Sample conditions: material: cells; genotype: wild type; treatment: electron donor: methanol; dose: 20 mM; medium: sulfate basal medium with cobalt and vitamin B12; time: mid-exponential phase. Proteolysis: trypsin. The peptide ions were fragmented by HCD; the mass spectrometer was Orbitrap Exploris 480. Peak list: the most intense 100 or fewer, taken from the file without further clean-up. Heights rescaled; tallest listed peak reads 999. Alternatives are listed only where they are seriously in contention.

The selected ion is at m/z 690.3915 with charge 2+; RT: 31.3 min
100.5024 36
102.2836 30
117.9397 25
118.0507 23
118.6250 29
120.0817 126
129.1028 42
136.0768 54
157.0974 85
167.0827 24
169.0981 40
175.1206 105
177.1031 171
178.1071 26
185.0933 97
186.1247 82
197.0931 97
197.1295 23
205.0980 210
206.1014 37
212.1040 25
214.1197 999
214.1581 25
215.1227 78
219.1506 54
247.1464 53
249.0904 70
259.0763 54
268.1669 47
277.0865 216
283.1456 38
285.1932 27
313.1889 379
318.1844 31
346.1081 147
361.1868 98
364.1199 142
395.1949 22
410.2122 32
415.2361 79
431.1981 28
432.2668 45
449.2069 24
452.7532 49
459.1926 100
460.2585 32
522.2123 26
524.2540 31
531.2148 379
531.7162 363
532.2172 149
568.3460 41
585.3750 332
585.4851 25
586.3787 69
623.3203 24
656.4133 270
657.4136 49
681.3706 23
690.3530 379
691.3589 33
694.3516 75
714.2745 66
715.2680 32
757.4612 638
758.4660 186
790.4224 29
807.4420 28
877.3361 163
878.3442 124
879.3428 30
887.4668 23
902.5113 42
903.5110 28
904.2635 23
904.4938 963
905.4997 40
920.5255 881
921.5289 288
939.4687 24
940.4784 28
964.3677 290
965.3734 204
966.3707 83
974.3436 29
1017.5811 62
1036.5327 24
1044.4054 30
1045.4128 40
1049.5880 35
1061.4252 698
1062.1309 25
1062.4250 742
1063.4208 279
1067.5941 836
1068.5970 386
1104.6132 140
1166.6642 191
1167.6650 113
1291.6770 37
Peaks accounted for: 175.12 y1; 585.38 y5; 656.41 y6; 757.46 y7; 920.53 y8; 1067.59 y9; 1166.66 y10; 214.12 b2; 313.19 b3; 460.26 b4; 623.32 b5; 568.35 y5-NH3; 902.51 y8-H2O; 1049.59 y9-H2O; 197.09 b2-NH3; 186.12 a2; 285.19 a3; 169.10 AP internal; 219.15 VF-CO internal; 247.15 VF internal; 361.19 NVF internal; 410.21 VFY internal; 524.25 NVFY internal; 120.08 Imm-F; 136.08 Imm-Y; 215.12 b2 13C; 586.38 y5 13C; 657.41 y6 13C; 758.47 y7 13C; 903.51 y8-H2O 13C; 921.53 y8 13C; 1068.60 y9 13C; 1167.67 y10 13C
ID: VNVFYTAPTVIR, confident, 99%
Backbone bonds with an ion: 7 of 11; Source protein: Acetyl-coenzyme A synthetase (acs, A0A4P6HJB5); Protein positions: 361-372; Observed mass: 1378.768 Da; Order not shown by the fragments: V1-N2, P8-I11
Likely interfering peptide: M[Oxidation]ESIPISVEGFR [z=2] - 277.09 b2; 364.12 b3; 694.35 y6; 807.44 y7; 904.49 y8; 1017.58 y9; 1104.61 y10